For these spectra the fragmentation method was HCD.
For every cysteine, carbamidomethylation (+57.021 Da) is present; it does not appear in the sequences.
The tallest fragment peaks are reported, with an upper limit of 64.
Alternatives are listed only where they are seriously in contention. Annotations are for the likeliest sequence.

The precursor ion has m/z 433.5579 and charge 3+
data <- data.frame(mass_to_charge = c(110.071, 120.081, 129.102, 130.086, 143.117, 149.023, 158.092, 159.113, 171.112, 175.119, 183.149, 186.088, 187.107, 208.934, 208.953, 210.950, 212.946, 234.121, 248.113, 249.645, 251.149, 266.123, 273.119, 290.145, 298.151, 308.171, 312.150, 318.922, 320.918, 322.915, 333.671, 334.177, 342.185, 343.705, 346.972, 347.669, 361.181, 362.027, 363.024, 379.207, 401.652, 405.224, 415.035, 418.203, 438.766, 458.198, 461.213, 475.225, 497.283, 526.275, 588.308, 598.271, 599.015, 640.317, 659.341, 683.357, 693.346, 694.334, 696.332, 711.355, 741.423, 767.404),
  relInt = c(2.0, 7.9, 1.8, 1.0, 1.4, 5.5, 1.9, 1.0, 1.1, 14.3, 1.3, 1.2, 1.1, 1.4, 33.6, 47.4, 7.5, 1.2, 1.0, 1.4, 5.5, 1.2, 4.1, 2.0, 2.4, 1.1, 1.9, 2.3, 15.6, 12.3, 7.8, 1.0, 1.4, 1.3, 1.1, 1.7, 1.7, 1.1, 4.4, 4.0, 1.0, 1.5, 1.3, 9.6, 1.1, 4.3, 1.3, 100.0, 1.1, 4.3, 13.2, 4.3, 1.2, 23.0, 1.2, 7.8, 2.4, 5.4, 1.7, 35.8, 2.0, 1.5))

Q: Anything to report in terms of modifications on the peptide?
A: No, none to report.

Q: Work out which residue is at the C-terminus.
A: Arginine [R].

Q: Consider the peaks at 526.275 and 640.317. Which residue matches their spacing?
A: The residue mass of asparagine (N) is 114.043, which matches the gap of 114.042.

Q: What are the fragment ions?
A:
* 475.225 = y5
* 711.355 = b7
* 640.317 = b6
* 175.119 = y1
* 588.308 = y6
* 418.203 = y4
* 120.081 = immonium F
* 683.357 = a7
* 251.149 = b2
* 694.334 = b7-NH3
* 526.275 = b5
* 458.198 = y5-NH3
* 273.119 = y2-NH3
* 379.207 = b4
* 693.346 = b7-H2O
* 110.071 = immonium H
* 290.145 = y2
* 312.150 = b6-NH3(2+)
* 158.092 = y1-NH3
* 347.669 = b7-NH3(2+)
* 361.181 = y3
* 143.117 = int. LG-CO
* 266.123 = int. HGA
* 659.341 = y7
* 186.088 = int. NA
* 308.171 = b3
* 171.112 = int. LG

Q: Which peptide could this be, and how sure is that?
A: IHGAFNALGGADR 0.99

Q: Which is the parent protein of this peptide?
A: Endoplasmic reticulum-Golgi intermediate compartment protein 1 (ERGIC1, Q969X5), residues 164 to 176.

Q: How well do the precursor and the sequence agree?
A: Error in ppm: -0.7 (calculated m/z 433.5582).

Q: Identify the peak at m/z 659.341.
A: The annotation at m/z 659.341 is y7, which stands for the last 7 residues (ALGGADR), charge 1+.